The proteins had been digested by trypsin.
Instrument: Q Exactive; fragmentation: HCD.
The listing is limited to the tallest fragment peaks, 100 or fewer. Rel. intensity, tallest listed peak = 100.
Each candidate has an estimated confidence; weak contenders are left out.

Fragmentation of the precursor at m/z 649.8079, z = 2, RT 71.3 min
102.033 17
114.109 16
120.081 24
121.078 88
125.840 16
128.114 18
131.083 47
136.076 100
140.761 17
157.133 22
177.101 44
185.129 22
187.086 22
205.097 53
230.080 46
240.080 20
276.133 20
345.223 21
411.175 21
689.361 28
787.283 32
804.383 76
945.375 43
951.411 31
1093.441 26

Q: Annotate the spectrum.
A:
* 136.076 = imm Y
* 157.133 = a2
* 185.129 = b2
* 345.223 = y3
* 689.361 = y6
* 804.383 = y7
* 951.411 = y8

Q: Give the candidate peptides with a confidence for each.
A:
- IAYM(ox)DTQDVAR [confident]

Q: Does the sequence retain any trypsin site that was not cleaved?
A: Zero.